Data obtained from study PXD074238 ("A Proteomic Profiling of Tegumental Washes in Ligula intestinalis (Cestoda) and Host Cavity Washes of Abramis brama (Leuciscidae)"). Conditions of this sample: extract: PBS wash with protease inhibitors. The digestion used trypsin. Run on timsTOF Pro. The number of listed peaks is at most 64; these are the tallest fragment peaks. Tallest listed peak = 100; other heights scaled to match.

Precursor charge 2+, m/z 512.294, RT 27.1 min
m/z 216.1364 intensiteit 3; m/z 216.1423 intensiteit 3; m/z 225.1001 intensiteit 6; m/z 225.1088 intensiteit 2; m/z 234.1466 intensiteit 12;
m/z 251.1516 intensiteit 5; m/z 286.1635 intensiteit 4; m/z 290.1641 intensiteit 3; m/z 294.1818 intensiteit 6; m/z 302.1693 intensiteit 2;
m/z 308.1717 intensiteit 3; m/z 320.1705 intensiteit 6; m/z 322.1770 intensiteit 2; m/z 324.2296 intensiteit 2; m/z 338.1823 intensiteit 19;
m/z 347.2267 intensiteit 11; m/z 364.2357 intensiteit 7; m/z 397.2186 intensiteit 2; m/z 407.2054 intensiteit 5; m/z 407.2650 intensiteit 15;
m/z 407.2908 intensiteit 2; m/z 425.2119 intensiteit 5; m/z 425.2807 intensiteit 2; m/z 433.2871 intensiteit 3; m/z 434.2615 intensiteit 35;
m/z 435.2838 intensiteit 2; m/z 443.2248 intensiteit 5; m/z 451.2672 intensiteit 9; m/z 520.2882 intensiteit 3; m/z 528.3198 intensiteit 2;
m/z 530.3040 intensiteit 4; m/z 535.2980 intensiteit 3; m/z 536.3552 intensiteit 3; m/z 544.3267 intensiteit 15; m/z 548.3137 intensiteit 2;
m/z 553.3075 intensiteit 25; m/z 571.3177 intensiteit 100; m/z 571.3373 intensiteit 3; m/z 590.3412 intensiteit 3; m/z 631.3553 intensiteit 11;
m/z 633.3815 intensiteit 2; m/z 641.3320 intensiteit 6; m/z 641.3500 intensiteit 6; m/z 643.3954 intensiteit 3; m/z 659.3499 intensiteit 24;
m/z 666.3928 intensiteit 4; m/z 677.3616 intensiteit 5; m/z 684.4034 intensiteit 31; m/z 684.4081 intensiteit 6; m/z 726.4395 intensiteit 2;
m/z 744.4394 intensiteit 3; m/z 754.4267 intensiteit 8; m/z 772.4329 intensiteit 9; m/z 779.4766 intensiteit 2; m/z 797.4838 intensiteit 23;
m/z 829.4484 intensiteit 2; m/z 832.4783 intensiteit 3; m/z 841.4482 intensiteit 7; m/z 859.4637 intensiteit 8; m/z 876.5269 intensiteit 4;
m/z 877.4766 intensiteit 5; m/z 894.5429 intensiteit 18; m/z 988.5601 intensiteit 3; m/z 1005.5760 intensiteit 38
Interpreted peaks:
y2 +SK	234.1466
y3 +L	347.2267
y4 +S	434.2615
y5 +H	571.3177
y5 2+	286.1635
y6 +I	684.4034
y7 +L	797.4838
y8 +P	894.5429
b6	677.3616
b8 +LS	877.4766
y2-H2O	216.1364
y5-H2O	553.3075
y6-H2O	666.3928
y7-H2O	779.4766
y8-H2O	876.5269
b3-H2O	322.1770
b6-H2O	659.3499
b7-H2O	772.4329
b8-H2O	859.4637
internal HS	225.1001
internal IH	251.1516
internal IHS-H2O	320.1705
internal PLI	324.2296
internal IHS	338.1823
internal LIH	364.2357
internal HSLS	425.2119
internal LIHS	451.2672
Matches:
1. Q(deam)PLIHSLSK [99%]
Mods: deamidation on Q1; Molecular formula: C46H78N12O14; Share of listed intensity explained: 67%; Residues whose order the peaks leave open: none